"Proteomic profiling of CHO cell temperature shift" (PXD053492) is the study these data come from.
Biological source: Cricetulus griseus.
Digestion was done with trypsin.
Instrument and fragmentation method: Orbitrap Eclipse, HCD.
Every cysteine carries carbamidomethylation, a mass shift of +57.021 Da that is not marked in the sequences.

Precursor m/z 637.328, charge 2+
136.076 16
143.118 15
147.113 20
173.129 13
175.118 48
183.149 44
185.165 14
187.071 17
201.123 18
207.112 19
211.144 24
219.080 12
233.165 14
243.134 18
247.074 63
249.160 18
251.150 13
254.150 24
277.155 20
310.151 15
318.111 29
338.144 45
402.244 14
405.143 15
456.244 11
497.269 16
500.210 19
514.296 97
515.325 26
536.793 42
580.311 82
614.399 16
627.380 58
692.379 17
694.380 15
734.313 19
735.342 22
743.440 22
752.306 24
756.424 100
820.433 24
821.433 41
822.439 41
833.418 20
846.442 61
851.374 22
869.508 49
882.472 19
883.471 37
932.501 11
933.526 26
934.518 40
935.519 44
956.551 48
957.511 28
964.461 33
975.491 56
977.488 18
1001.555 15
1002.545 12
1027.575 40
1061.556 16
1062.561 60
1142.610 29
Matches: {"MDASLEIPLER": "99%"}
Chemical formula: C54H92N14O19S | Calculated mass: 1272.6384 Da | Intensity explained: 29% | Backbone bonds with an ion: 8 of 10 | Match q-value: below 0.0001 | Protein: Integrator complex subunit 13 (Ints13, A0A8C2MF10) | Residues: 437-447 | Precursor neutral mass: 1272.641 Da | Stretches of unproven order: P8-E10
Assignments: y1 = 175.118; a2 = 219.080; b2 = 247.074; b3 = 318.111; b4 = 405.143; y4-17 = 497.269; y4 = 514.296; y5 = 627.380; y6 = 756.424; y7 = 869.508; y9 = 1027.575; y10 = 1142.610